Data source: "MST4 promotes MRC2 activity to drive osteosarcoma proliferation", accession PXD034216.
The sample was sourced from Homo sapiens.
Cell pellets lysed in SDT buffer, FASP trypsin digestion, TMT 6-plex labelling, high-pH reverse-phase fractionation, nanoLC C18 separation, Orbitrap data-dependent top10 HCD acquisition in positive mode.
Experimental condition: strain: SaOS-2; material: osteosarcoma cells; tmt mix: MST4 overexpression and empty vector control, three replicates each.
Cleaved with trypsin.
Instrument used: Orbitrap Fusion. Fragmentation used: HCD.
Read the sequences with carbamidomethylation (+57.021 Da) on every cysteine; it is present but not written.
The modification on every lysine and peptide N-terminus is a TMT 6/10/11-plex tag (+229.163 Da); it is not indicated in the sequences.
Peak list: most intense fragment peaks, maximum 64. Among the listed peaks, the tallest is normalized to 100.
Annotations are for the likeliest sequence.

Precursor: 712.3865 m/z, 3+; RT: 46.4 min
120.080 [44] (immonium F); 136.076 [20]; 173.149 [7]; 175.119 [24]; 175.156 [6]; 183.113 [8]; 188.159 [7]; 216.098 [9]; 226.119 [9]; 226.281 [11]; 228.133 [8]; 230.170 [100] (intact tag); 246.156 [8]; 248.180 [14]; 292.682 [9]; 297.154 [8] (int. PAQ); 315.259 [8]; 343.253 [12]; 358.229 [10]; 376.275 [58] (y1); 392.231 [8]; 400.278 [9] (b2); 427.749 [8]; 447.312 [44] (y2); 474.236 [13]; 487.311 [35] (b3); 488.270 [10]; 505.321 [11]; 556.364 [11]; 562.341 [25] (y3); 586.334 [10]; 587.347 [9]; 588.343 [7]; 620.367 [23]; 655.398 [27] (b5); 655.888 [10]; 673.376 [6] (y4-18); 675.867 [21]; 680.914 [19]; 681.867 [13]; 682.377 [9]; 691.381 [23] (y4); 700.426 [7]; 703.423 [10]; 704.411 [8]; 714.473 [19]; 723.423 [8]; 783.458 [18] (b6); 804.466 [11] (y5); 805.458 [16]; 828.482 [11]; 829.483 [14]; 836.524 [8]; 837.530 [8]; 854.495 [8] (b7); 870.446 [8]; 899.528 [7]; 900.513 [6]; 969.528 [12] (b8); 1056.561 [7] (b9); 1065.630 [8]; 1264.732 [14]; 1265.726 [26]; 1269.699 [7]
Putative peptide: GLSPAQADSQFLEN[Deamidated]AK, 99%
Elemental formula: C88[13C]8H153N21[15N]2O31
Share of listed intensity explained: 45%
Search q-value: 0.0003
Source protein: Band 4.1-like protein 2 (EPB41L2, O43491)
Observed mass: 2134.138 Da
Stretches of unproven order: G1-L2, P4-A5, Q10-F11